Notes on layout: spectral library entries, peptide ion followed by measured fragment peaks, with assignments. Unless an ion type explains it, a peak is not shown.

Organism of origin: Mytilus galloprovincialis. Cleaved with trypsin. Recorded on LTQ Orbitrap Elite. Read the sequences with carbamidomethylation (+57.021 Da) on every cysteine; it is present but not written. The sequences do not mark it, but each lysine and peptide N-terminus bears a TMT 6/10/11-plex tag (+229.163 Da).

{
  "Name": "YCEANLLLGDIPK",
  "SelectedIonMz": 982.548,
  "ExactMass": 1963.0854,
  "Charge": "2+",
  "mz": [230.170, 286.141, 365.239, 376.276, 393.234, 473.329, 525.270, 553.264, 586.414, 654.313, 682.307, 725.349, 753.345, 758.463, 839.391, 867.388, 871.546, 952.475, 980.470, 984.627, 1065.563, 1093.556, 1361.667, 1378.694],
  "intensity": [828, 49, 78, 222, 159, 1000, 83, 95, 197, 179, 323, 88, 210, 127, 202, 885, 80, 203, 749, 76, 53, 440, 91, 761],
  "ion": ["whole tag", "internal LGD", "a1", "y1", "b1", "y2", "a2", "b2", "y3", "a3", "b3", "a4", "b4", "y5", "a5", "b5", "y6", "a6", "b6", "y7", "a7", "b7", "b10-NH3", "b10"]
}
Est. probability: 99%